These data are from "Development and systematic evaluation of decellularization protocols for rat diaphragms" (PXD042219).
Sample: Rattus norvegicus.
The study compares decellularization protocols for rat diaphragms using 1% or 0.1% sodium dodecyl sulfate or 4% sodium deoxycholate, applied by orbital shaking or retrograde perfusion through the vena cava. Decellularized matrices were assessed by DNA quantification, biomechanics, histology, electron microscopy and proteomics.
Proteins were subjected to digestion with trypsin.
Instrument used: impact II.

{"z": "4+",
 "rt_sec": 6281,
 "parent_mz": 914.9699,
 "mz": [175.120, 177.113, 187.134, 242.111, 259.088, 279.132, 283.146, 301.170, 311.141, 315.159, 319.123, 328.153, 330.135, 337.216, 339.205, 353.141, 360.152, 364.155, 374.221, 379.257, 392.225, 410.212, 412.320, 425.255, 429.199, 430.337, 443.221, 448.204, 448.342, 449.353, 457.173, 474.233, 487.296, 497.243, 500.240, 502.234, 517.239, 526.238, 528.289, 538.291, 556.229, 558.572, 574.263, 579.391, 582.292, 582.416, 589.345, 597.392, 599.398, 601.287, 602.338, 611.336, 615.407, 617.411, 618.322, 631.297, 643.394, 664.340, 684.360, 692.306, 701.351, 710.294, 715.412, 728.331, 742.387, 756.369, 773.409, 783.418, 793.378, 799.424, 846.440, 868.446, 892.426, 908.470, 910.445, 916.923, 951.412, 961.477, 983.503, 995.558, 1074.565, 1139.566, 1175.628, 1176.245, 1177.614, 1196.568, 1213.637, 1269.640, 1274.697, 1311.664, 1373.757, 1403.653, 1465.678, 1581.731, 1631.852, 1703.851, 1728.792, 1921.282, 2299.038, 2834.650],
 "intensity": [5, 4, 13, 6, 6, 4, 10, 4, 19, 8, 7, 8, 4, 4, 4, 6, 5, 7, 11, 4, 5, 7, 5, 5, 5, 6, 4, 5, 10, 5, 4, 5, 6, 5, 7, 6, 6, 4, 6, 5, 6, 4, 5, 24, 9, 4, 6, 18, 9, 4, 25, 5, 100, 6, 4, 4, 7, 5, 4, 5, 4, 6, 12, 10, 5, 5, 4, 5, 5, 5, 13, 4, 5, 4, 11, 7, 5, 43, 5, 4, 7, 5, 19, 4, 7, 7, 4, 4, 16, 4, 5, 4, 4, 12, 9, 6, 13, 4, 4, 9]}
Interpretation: YFVSSGSVTVNADSSVQLLAEEVVTLDMLDLGAAR
ID confidence: very strong
Formula: C159H258N40O56S; Calculated monoisotopic mass: 3655.8291 Da; Error: +5.8 ppm; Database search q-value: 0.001
Fragment ions: 175.120 (y1), 374.221 (y4), 487.296 (y5), 602.338 (y6), 715.412 (y7), 846.440 (y8), 961.477 (y9), 1074.565 (y10), 1175.628 (y11), 1274.697 (y12), 1373.757 (y13), 1631.852 (y15), 908.470 (y17²⁺), 311.141 (b2), 410.212 (b3), 497.243 (b4), 728.331 (b7), 1728.792 (b17), 283.146 (a2), 910.445 (prec-H2O⁴⁺), 429.199 (int AEEV)